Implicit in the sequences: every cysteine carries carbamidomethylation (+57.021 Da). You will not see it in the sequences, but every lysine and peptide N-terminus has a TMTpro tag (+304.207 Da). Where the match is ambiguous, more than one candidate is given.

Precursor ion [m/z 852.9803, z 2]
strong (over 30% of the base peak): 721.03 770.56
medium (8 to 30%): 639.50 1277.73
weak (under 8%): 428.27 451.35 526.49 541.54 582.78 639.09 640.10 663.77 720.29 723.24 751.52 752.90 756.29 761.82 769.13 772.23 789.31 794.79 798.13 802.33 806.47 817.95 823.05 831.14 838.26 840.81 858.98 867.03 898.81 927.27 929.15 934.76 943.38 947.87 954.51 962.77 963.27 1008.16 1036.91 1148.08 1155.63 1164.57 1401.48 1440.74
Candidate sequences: {"SATIYNPIIYVF": "90%"}
Theoretical neutral mass: 1703.9459 Da
Precursor mass error: +0.1 ppm
Explained intensity: 16%
Bond coverage: 3 of 11
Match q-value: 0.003
From protein: Medium-wave-sensitive opsin 1 (Opn1mw, O35599)
Precursor neutral mass: 1703.946 Da
Termini: one end was not made by the enzyme
Annotated peaks: y3 (428.27), b9++ (639.50), y6 (751.52), b6 (954.51), b8 (1164.57), b9 (1277.73)

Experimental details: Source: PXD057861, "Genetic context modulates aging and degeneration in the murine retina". The sample derives from Mus musculus. The sample: material: retina; mixed conditions: nine mouse strains at 4, 12 and 18 months, both sexes, plus pooled carrier channel. Proteins were digested with trypsin. The measurements used Orbitrap Eclipse as the mass spectrometer and CID for fragmentation. The fragment scans are low resolution (about ±0.5 m/z).